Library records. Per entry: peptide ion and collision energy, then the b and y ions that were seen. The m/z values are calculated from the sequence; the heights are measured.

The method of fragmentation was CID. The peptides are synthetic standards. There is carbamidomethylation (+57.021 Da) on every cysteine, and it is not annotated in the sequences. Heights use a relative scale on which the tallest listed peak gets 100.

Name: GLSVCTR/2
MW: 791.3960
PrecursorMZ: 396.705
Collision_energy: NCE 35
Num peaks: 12
171.113 26 b(2)
175.119 2 y(1)
258.145 10 b(3)
276.167 4 y(2)
311.652 27 y(5)^2+
357.213 7 b(4)
368.195 6 y(6)^2+
436.197 38 y(3)
517.244 2 b(5)
535.266 18 y(4)
618.292 1 b(6)
622.298 100 y(5)

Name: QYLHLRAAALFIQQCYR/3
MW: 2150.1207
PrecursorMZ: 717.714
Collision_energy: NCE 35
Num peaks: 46
249.610 3 y(3)^2+
271.640 2 b(4)^2+
292.129 3 b(2)
313.639 2 y(4)^2+
328.182 5 b(5)^2+
338.182 5 y(2)
377.669 6 y(5)^2+
405.213 3 b(3)
406.232 2 b(6)^2+
434.211 7 y(6)^2+
441.751 7 b(7)^2+
477.269 7 b(8)^2+
498.213 34 y(3)
507.745 15 y(7)^2+
512.788 13 b(9)^2+
542.272 4 b(4)
564.287 7 y(8)^2+
569.330 40 b(10)^2+
599.805 7 y(9)^2+
626.271 40 y(4)
635.324 24 y(10)^2+
642.864 61 b(11)^2+
655.356 5 b(5)
670.843 4 y(11)^2+
699.406 100 b(12)^2+
748.893 5 y(12)^2+
754.330 87 y(5)
763.436 18 b(13)^2+
805.435 15 y(13)^2+
811.457 3 b(6)
827.465 12 b(14)^2+
867.414 37 y(6)
873.965 28 y(14)^2+
882.494 12 b(7)
907.480 6 b(15)^2+
930.507 22 y(15)^2+
953.532 4 b(8)
989.012 11 b(16)^2+
1012.038 7 y(16)^2+
1014.483 35 y(7)
1024.569 3 b(9)
1127.567 7 y(8)
1137.653 10 b(10)
1198.604 5 y(9)
1269.641 1 y(10)
1284.721 2 b(11)

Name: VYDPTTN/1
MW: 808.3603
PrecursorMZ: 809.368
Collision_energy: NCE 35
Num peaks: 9
234.108 2 y(2)
335.156 2 y(3)
378.166 4 b(3)
432.209 100 y(4)
475.219 2 b(4)
547.236 41 y(5)
576.266 12 b(5)
677.314 93 b(6)
710.299 2 y(6)

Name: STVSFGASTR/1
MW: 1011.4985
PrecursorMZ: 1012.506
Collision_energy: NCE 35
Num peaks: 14
288.155 8 b(3)
363.199 65 y(3)
375.187 9 b(4)
434.236 23 y(4)
491.257 83 y(5)
522.256 5 b(5)
579.277 18 b(6)
638.326 100 y(6)
650.314 18 b(7)
725.358 87 y(7)
737.346 4 b(8)
824.426 73 y(8)
838.394 12 b(9)
925.474 14 y(9)

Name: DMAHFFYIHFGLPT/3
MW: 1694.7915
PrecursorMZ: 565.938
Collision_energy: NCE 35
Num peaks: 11
217.118 5 y(2)
247.075 1 b(2)
455.171 3 b(4)
456.689 1 b(7)^2+
534.292 1 y(5)
581.761 6 b(9)^2+
655.295 2 b(10)^2+
683.805 8 b(11)^2+
740.348 100 b(12)^2+
912.371 2 b(7)
1025.455 2 b(8)

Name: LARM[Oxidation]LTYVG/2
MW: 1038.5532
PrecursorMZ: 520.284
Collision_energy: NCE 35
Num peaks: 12
175.108 6 y(2)
244.636 3 b(4)^2+
338.171 5 y(3)
341.230 1 b(3)
433.234 24 b(7)^2+
439.219 3 y(4)
482.768 100 b(8)^2+
488.265 5 b(4)
601.349 6 b(5)
702.397 12 b(6)
855.439 2 y(7)
865.460 33 b(7)

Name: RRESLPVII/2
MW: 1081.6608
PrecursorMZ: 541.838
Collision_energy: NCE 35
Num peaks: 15
245.186 9 y(2)
265.146 2 b(4)^2+
313.210 14 b(2)
321.688 3 b(5)^2+
370.214 19 b(6)^2+
419.748 100 b(7)^2+
441.307 11 y(4)
442.252 3 b(3)
476.290 98 b(8)^2+
529.284 1 b(4)
554.391 2 y(5)
642.368 10 b(5)
838.489 11 b(7)
926.567 1 y(8)
951.573 1 b(8)

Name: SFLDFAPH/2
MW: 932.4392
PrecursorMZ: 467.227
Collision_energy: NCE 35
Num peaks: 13
156.077 4 y(1)
235.108 63 b(2)
236.121 7 y(4)^2+
253.130 13 y(2)
324.167 15 y(3)
348.192 23 b(3)
350.177 11 y(6)^2+
423.711 5 y(7)^2+
471.235 2 y(4)
586.262 54 y(5)
610.287 10 b(5)
681.324 5 b(6)
699.346 100 y(6)